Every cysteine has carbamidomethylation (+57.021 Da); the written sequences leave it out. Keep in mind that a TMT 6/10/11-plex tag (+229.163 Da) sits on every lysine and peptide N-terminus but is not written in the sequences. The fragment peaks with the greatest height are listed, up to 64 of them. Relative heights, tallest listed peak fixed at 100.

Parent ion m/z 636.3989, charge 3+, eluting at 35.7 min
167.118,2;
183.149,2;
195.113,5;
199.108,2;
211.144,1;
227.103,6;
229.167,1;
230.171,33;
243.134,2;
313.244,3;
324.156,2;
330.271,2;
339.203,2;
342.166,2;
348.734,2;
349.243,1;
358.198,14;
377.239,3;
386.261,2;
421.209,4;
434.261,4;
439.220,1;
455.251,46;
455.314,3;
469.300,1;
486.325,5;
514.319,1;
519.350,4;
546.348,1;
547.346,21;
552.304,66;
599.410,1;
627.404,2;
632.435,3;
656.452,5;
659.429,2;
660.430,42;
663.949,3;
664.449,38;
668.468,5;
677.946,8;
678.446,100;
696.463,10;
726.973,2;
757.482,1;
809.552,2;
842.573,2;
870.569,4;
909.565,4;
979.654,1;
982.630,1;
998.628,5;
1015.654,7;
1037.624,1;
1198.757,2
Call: FGLLPIQKPPPEL (99%)
Calculated mass: 1906.1698 Da; Intensity explained: 81%; Bonds covered: 10 of 12; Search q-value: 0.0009; Protein match: Nucleolar protein 10 (CHLRE_05g237700v5, A8J8A6); Measured neutral mass: 1906.175 Da; Residues the ladder does not order: P11-L13
Assignments:
167.118  PP-CO internal
183.149  LP-CO internal
195.113  PP internal
199.108  PE-CO internal
211.144  LP internal
227.103  PE internal
230.171  tag ion
243.134  y(2)-H2O
324.156  PPE internal
339.203  PIQ internal
349.243  a(1)
358.198  y(3)
377.239  b(1)
421.209  PPPE internal
434.261  b(2)
455.251  y(4)
486.325  QK internal
519.350  a(3)
547.346  b(3)
552.304  y(5)
599.410  IQK internal
632.435  a(4)
660.430  b(4)
678.446  b(8)++
696.463  PIQK internal
726.973  b(9)++
757.482  b(5)
842.573  a(6)
870.569  b(6)
909.565  y(6)
998.628  b(7)
1037.624  y(7)

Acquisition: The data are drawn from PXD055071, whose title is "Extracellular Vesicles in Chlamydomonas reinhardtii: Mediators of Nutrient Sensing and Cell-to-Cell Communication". Origin (species): Chlamydomonas reinhardtii. Sample conditions: material: extracellular vesicles from culture medium. The proteins underwent trypsin digestion. The instrument was Orbitrap Fusion, and the fragmentation method was HCD.